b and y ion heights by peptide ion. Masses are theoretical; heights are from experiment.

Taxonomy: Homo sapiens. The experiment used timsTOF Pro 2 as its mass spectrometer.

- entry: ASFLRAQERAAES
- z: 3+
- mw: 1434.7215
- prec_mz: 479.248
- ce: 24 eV
n	m/z	relative abundance	ion
1	306.145	8	b3
2	509.257	16	y9++
3	530.288	15	b9++
4	533.268	9	y5
5	565.799	47	y10++
6	565.807	11	b10++
7	575.330	13	b5
8	601.325	18	b11++
9	639.333	100	y11++
10	646.367	9	b6
11	662.310	8	y6
12	665.847	45	b12++
13	682.849	67	y12++
14	790.369	12	y7
15	861.406	3	y8

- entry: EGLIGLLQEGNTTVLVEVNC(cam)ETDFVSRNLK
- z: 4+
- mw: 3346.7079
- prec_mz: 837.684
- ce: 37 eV
n	m/z	relative abundance	ion
1	300.155	96	b3
2	583.345	36	b6
3	696.429	99	b7
4	791.388	100	y13++
5	863.510	73	y7
6	905.444	44	y15++
7	961.986	58	y16++
8	1010.552	40	b10
9	1011.520	74	y17++
10	1062.044	85	y18++
11	1112.568	75	y19++
12	1124.595	30	b11
13	1198.100	74	y21++
14	1225.642	82	b12
15	1262.621	79	y22++
16	1538.842	63	b15

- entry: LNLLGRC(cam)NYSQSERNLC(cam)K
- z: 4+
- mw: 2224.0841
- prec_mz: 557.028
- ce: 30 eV
n	m/z	relative abundance	ion
1	228.134	49	b2
2	307.143	100	y2
3	341.218	68	b3
4	345.689	54	y5++
5	420.228	69	y3
6	453.727	7	y7++
7	517.756	59	y8++
8	552.785	42	b9++
9	561.272	75	y9++
10	596.301	57	b10++
11	642.804	43	y10++
12	660.330	58	b11++
13	667.425	23	b6
14	690.372	47	y5
15	699.825	62	y11++
16	768.367	37	b13++
17	819.414	33	y6
18	827.456	57	b7
19	846.418	62	b14++
20	857.891	52	y13++
21	886.402	63	y14++
22	903.439	55	b15++
23	906.446	57	y7
24	941.499	27	b8
25	942.944	81	y15++
26	1034.505	30	y8
27	1121.537	27	y9
28	1284.600	47	y10

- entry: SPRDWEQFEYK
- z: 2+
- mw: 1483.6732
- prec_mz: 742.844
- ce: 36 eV
n	m/z	relative abundance	ion
1	439.219	68	y3
2	456.220	88	b4
3	714.346	59	y5
4	771.342	95	b6
5	843.388	68	y6
6	899.401	100	b7
7	1144.495	32	y8
8	1175.512	43	b9

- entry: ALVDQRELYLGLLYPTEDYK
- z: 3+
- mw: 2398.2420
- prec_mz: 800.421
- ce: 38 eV
n	m/z	relative abundance	ion
1	284.197	35	b3
2	310.176	12	y2
3	376.677	32	y6++
4	406.717	31	b7++
5	425.203	13	y3
6	458.208	26	y7++
7	544.790	30	b9++
8	554.246	35	y4
9	601.332	27	b10++
10	629.843	24	b11++
11	655.293	17	y5
12	656.345	33	y11++
13	686.385	26	b12++
14	737.877	22	y12++
15	752.346	100	y6
16	812.426	11	b7
17	915.409	38	y7
18	925.510	26	b8
19	1001.020	11	y16++
20	1028.494	19	y8
21	1045.544	15	b18++
22	1058.533	16	y17++
23	1088.573	14	b9
24	1108.068	22	y18++
25	1141.578	18	y9
26	1198.599	17	y10
27	1201.658	9	b10
28	1258.679	13	b11
29	1311.683	13	y11
30	1371.763	6	b12
31	1484.847	5	b13

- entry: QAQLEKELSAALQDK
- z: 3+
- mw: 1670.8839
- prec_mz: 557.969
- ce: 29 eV
n	m/z	relative abundance	ion
1	366.698	55	y7++
2	441.246	5	b4
3	503.282	39	y4
4	514.275	75	b9++
5	570.288	47	b5
6	574.320	50	y5
7	585.312	100	b11++
8	616.330	48	y11++
9	645.357	20	y6
10	732.389	45	y7
11	736.901	44	y13++
12	845.473	17	y8
13	974.515	45	y9
14	1102.610	18	y10

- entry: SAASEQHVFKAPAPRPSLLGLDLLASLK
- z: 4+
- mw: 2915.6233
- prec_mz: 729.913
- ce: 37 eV
n	m/z	relative abundance	ion
1	347.229	74	y3
2	418.266	49	y4
3	531.350	65	y5
4	578.791	74	b11++
5	644.434	45	y6
6	662.836	100	b13++
7	711.306	40	b7
8	759.461	38	y7
9	796.990	54	y15++
10	810.374	48	b8
11	881.035	71	y17++
12	916.554	36	y18++
13	929.567	47	y9
14	937.997	60	b18++
15	957.442	41	b9
16	980.601	41	y19++
17	1023.050	44	b20++
18	1042.651	28	y10
19	1054.135	48	y20++
20	1085.537	32	b10
21	1103.670	35	y21++
22	1137.105	62	b22++
23	1156.575	32	b11

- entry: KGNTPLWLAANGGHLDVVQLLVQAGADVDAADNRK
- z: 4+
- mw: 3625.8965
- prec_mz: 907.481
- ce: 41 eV
n	m/z	relative abundance	ion
1	337.683	48	y6++
2	395.196	46	y7++
3	417.257	95	y3
4	444.730	47	y8++
5	498.267	34	b5
6	532.284	39	y4
7	537.762	59	y10++
8	566.273	76	y11++
9	583.819	45	b11++
10	603.321	35	y5
11	674.358	56	y6
12	709.370	46	b14++
13	715.355	34	y14++
14	765.912	59	b15++
15	789.385	12	y7
16	797.430	23	b7
17	828.439	61	y16++
18	872.960	34	b17++
19	888.453	90	y8
20	892.469	75	y17++
21	910.515	41	b8
22	981.552	100	b9
23	986.524	90	b19++
24	991.537	55	y19++
25	1003.480	55	y9
26	1043.066	49	b20++
27	1052.589	30	b10
28	1074.517	54	y10
29	1099.608	14	b21++
30	1131.539	10	y11
31	1149.142	53	b22++
32	1166.632	33	b11
33	1174.122	58	y22++
34	1202.576	16	y12
35	1277.200	12	b25++
36	1330.635	43	y13
37	1370.232	37	b27++
38	1417.734	40	b14
39	1429.703	15	y14